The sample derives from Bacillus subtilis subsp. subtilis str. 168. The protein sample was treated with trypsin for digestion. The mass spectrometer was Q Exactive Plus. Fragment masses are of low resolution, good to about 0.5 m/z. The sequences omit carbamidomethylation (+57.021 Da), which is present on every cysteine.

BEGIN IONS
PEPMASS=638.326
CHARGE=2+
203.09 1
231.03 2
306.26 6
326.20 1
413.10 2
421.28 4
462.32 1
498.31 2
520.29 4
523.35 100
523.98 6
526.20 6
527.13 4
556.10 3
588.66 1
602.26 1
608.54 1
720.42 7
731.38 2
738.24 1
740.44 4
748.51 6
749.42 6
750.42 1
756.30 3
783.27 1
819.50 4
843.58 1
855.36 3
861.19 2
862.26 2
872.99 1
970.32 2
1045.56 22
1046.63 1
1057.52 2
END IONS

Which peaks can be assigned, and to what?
{"306.26": "y2", "421.28": "y3", "520.29": "y4", "720.42": "y6", "819.50": "y7", "1045.56": "y9", "523.35": "y9(2+)", "556.10": "b5", "756.30": "b7", "855.36": "b8", "970.32": "b9", "1046.63": "y9 M+1"}

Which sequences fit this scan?
VMPEVSLVDMR
Assignment confidence: 99%

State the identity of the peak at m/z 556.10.
The ion b5 accounts for m/z 556.10: the first 5 residues (VMPEV), charge 1+.

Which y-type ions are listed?
y2, y3, y4, y6, y7 and y9.

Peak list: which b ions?
b5, b7, b8 and b9.

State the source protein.
Replication restart protein PriA (priA, P94461), residues 456 to 466.